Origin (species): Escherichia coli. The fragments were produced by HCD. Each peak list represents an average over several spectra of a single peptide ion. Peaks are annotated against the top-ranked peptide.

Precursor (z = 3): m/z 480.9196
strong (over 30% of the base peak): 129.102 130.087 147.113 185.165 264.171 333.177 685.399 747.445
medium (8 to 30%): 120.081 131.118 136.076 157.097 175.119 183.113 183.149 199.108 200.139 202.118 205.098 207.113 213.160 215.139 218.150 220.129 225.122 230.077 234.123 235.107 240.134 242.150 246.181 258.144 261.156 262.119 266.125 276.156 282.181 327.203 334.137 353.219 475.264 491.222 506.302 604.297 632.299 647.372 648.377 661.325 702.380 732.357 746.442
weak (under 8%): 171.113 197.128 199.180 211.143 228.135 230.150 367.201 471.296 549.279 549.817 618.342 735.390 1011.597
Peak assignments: 147.113: y1, 261.156: y2, 702.380: y6, 266.125: b2, 129.102: y1-H2O, 130.087: y1-NH3, 549.279: b5-H2O
Candidate sequences:
1. HQSITTAAEQLNK (confidence 90%)
Modified residues: none | Molecular formula: C60H101N19O22 | Monoisotopic mass: 1439.7369 Da | Bond coverage: 4 of 12 | Order not fixed by the main ion series: H1-Q2, S3-A7, A8-L11